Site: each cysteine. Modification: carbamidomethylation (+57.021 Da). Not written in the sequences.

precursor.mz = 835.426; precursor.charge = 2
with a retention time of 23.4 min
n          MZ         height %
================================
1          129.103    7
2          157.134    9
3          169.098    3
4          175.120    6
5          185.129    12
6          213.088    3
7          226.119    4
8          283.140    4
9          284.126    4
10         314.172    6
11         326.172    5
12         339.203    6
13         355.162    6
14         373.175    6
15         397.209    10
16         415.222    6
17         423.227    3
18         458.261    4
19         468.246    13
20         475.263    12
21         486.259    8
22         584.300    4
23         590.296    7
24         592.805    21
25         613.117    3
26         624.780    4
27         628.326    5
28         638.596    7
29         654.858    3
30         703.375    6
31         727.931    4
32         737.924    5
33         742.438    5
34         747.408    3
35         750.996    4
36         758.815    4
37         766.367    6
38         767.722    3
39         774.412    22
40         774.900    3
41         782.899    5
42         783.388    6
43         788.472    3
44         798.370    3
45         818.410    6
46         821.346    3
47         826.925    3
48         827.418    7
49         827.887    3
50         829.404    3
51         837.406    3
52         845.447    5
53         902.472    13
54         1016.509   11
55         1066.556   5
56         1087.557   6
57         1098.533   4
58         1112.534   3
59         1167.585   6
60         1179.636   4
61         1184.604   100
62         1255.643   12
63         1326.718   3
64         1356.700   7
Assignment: ALETAPANGAALDAQTR
Assignment confidence: 0.99
Calculated mass: 1668.8431 Da; Share of listed intensity explained: 67%; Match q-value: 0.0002; Observed mass: 1668.837 Da
Fragment ions: 175.120 [y_1]; 475.263 [y_4]; 590.296 [y_5]; 703.375 [y_6]; 774.412 [y_7]; 845.447 [y_8]; 423.227 [y_8^2+]; 902.472 [y_9]; 1016.509 [y_10]; 1087.557 [y_11]; 1184.604 [y_12]; 592.805 [y_12^2+]; 1255.643 [y_13]; 628.326 [y_13^2+]; 1356.700 [y_14]; 185.129 [b_2]; 314.172 [b_3]; 415.222 [b_4]; 486.259 [b_5]; 1167.585 [y_12-NH3]; 584.300 [y_12-NH3^2+]; 397.209 [b_4-H2O]; 468.246 [b_5-H2O]; 157.134 [a_2]; 458.261 [a_5]; 826.925 [prec-NH3^2+]; 169.098 [AP internal]; 283.140 [PAN internal]

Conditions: Digestion of the proteins employed trypsin. MS2 spectra: HCD, acquired on LTQ Orbitrap Elite.